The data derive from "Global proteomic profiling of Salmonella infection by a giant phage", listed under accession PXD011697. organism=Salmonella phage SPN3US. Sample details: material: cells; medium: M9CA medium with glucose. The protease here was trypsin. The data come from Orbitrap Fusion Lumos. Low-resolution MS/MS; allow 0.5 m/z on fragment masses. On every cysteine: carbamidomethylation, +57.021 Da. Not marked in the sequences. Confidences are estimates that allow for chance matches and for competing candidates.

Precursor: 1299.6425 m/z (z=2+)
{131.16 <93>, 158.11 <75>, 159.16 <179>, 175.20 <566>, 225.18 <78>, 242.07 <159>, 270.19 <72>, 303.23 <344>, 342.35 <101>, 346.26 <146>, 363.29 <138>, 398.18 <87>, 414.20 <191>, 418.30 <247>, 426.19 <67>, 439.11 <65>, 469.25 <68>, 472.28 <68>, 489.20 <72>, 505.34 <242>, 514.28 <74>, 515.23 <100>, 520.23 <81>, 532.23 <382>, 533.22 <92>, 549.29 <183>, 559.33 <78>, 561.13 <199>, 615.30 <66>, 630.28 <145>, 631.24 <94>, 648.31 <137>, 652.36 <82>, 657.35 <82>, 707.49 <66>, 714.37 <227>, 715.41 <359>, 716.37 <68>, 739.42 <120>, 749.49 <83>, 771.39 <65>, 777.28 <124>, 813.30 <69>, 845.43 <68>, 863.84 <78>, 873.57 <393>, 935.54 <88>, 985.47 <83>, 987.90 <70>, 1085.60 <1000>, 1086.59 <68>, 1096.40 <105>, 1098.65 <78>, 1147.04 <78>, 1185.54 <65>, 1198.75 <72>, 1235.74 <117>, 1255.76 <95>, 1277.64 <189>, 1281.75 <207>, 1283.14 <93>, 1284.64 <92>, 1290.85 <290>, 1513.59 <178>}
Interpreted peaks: 175.20 is y1 +R | 363.29 is y3 +GM | 549.29 is y4 +W | 648.31 is y5 +V | 749.49 is y6 +T | 935.54 is y7 +W | 1098.65 is y8 +Y | 1185.54 is y9 +S | 1513.59 is y12 +ISQ | 242.07 is b2 +IQ | 515.23 is b5 +SSV | 873.57 is b8 +TTR | 1085.60 is b10 +PD | 1198.75 is b11 +I | 707.49 is b13++ +SQ | 158.11 is y1-NH3 | 346.26 is y3-NH3 | 532.23 is y4-NH3 | 630.28 is y5-H2O | 225.18 is b2-NH3 | 398.18 is b4-H2O | 845.43 is a8 | 1290.85 is p-H2O++ | 159.16 is Imm-W | 533.22 is y4-NH3 13C | 1086.59 is b10 13C
Peptide call: IQSSVTTRPDISQSYWTVWGMR, high
PTMs: none | Formula: C115H176N32O35S | Precursor error: +0.3 ppm | Bonds covered: 13 of 21 | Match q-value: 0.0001 | Observed mass: 2597.270 Da | Order not fixed by the main ion series: I1-Q2, S3-V5, T6-R8, P9-D10, S12-Q13, G20-M21